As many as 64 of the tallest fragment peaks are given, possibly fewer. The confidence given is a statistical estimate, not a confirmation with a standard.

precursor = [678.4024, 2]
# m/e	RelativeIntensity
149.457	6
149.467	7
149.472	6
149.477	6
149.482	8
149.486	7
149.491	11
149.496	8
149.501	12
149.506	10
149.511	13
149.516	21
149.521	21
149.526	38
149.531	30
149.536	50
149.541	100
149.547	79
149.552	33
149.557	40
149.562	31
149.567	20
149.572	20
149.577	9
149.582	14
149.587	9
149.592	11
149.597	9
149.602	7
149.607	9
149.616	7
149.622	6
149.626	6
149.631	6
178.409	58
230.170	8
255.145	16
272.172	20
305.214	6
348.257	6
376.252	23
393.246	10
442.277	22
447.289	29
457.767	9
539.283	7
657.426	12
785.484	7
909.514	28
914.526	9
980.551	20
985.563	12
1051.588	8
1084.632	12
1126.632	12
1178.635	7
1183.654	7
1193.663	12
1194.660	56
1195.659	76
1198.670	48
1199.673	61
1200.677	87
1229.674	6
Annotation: 272.172 y2, 442.277 y4, 909.514 y8, 980.551 y9, 376.252 b1, 447.289 b2, 657.426 b4, 785.484 b5, 914.526 b6, 985.563 b7, 1084.632 b8, 255.145 y2-NH3, 348.257 a1, 305.214 intact tag
Potential peptides:
* [+304.2071]-AAPLQEAVPR [99%]
Modifications: a TMTpro tag on the N-terminus; Molecular formula: C54[13C]7H103N15[15N]2O17; Intensity explained: 16%; Cleavages seen: 7 of 9; Protein match: Rho GTPase-activating protein 8 (ARHGAP8, P85298); Neutral mass: 1354.790 Da; Order not fixed by the main ion series: P3-L4, P9-R10

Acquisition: Derived from Homo sapiens. Protease for the digest: trypsin. Data were collected with HCD fragmentation on Orbitrap Fusion Lumos.